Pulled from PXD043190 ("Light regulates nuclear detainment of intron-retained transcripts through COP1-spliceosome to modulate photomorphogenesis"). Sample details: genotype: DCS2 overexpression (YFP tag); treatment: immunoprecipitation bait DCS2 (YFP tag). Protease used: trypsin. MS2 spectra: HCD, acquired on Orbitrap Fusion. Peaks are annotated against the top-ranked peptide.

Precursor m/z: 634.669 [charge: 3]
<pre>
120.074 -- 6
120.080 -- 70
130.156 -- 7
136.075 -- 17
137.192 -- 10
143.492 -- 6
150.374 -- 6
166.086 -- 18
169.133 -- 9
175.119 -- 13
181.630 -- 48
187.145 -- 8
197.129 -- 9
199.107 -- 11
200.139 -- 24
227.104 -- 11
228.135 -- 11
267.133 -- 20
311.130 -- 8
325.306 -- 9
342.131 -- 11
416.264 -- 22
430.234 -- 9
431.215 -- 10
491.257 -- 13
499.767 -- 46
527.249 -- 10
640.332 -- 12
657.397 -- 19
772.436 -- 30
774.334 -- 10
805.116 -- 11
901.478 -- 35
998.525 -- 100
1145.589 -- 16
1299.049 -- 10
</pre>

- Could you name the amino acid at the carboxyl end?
  Arginine, symbol R.

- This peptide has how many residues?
  Residues: 16.

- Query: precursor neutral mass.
  1900.985 Da, calculated as (m/z − 1.00728) × 3.

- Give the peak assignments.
  y1 at 175.119; y3 at 416.264; y5 at 657.397; y6 at 772.436; y7 at 901.478; y8 at 998.525; y8^2 at 499.767; y9 at 1145.589; b2 at 228.135; y8-NH3^2 at 491.257; b5-H2O at 527.249; b6-H2O at 640.332; a2 at 200.139; internal PE-CO at 199.107; internal PE at 227.104; internal PED at 342.131; internal LDTT at 431.215; immonium F at 120.080

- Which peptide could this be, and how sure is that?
  NLDTTIVFPEDQLLQR (firm)

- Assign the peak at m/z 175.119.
  The peak at m/z 175.119 is the ion y1, which here means the last residue (R), charge 1+.

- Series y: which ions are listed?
  y1, y3, y5, y6, y7, y8 and y9.

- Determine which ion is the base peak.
  m/z: 998.525 | Ion: y8 | Description: the last 8 residues (PEDQLLQR), charge 1+